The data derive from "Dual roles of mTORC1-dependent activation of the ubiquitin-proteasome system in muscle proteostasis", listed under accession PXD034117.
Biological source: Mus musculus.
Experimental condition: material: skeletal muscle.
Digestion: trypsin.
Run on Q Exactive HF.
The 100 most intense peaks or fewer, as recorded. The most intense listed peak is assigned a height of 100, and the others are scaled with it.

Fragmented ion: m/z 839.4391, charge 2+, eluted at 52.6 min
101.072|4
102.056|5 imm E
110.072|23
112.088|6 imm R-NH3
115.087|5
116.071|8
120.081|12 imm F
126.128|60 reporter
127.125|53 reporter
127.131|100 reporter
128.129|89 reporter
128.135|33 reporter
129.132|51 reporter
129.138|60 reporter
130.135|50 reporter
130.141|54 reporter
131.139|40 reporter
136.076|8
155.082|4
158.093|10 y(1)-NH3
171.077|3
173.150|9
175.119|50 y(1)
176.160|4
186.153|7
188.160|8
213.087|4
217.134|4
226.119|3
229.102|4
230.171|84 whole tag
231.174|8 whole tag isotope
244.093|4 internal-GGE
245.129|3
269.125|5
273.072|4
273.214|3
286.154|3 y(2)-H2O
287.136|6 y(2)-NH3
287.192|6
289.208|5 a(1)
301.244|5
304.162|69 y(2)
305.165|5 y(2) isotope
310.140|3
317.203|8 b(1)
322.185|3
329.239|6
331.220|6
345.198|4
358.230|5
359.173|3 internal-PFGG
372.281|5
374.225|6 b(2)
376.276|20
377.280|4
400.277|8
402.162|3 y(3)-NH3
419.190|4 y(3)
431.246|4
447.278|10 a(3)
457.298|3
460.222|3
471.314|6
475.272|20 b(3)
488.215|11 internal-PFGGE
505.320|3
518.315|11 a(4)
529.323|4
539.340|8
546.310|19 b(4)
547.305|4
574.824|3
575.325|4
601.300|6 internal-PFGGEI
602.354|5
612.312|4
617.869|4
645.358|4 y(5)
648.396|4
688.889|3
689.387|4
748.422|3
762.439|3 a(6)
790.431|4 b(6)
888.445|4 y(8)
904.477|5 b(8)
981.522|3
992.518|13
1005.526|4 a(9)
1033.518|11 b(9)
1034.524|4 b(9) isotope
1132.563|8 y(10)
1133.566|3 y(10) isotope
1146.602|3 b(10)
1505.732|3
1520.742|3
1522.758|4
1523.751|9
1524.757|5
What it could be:
1. (+229.16)-SGTAPFGGEIIDER: very strong
Chemical formula: C70[13C]4H117N18[15N]O25
Matched intensity: 77%
Bonds covered: 11 of 13
Neutral mass: 1676.864 Da
Cleavage: one end was not made by the enzyme